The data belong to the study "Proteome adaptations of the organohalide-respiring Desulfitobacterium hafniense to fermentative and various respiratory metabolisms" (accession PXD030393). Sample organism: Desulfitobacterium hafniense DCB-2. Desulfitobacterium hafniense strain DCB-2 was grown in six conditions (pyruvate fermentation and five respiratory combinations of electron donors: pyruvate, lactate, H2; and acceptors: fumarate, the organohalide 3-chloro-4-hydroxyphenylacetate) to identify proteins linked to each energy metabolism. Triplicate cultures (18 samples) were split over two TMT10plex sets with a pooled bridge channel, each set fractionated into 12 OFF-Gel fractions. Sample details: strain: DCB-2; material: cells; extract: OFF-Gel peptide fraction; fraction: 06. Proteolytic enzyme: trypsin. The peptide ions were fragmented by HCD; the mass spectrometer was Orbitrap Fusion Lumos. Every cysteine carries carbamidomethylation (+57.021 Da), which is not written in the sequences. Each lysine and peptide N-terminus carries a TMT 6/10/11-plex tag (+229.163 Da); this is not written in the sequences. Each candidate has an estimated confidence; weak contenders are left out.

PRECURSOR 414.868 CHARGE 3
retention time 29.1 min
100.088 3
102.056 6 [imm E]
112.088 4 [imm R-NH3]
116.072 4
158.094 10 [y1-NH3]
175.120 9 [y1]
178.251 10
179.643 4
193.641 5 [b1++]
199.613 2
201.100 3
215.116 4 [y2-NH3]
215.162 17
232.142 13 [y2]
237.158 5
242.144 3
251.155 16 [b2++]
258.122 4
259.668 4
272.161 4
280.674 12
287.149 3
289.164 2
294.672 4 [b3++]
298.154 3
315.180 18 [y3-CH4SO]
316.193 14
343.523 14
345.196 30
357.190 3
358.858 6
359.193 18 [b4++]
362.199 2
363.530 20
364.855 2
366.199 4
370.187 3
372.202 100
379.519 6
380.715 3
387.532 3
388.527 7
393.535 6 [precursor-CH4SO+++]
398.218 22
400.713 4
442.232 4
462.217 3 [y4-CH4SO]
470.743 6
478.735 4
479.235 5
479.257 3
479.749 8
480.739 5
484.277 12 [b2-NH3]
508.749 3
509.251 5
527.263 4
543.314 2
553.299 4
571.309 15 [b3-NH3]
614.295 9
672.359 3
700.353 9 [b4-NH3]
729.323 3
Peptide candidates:
1) RDSEM[Oxidation]M[Oxidation]GR (firm, 99%)
Modifications: oxidation on M5 and oxidation on M6
Formula: C44[13C]4H84N15[15N]O18S2
Calculated monoisotopic mass: 1241.5695 Da
Bonds covered: 6 of 7
Source protein: Protein translocase subunit SecA (secA, Q24MT3)
Measured neutral mass: 1241.582 Da